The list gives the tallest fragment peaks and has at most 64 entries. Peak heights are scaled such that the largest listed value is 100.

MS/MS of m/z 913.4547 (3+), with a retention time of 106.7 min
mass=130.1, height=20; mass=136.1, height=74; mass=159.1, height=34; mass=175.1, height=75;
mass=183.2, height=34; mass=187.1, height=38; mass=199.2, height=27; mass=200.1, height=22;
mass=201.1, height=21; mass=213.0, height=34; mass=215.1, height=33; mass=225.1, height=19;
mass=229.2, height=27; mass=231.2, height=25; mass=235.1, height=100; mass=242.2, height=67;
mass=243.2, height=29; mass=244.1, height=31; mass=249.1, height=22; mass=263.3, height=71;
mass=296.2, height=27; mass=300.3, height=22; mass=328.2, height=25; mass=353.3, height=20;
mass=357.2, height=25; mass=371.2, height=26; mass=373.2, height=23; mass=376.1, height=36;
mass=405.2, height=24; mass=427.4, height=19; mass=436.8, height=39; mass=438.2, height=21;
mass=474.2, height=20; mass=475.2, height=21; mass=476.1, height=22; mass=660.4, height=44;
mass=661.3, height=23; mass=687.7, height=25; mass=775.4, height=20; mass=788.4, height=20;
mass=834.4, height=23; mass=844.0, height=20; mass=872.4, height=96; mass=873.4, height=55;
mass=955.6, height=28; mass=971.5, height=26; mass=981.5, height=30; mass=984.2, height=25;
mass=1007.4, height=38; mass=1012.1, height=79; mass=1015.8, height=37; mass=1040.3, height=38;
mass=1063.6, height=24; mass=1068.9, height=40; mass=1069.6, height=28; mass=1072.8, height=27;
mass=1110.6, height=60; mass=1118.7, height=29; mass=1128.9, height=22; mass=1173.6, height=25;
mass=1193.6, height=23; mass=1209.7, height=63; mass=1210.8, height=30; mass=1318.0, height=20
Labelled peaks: 175.1 y1 | 373.2 y3 | 187.1 y3++ | 834.4 y7 | 981.5 y8 | 1110.6 y9 | 1209.7 y10 | 1012.1 y17++ | 1068.9 y18++ | 263.3 b2 | 376.1 b3 | 235.1 a2 | 788.4 y13++ or y20+++ | 136.1 Y immonium | 1210.8 y10 isotope
Leading candidate: VYLQVLDMSDLDHVEFFANEVVR (0.98)
Molecular formula: C124H188N30O38S
Theoretical neutral mass: 2737.3422 Da
Precursor mass error: +0.0 ppm
Explained intensity: 35%
Bond coverage: 10 of 22
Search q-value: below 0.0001
Precursor neutral mass: 2737.342 Da
Residues the ladder does not order: V1-Y2, Q4-V5, D7-H13, F17-E20

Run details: Species: Mycolicibacterium smegmatis. The sample: material: whole cells; medium: Middlebrook 7H9; time: mid-exponential phase (OD600 0.8); genotype: wild type. Enzyme: trypsin. MS/MS acquired on Orbitrap Fusion. Fragment tolerance: 0.5 m/z.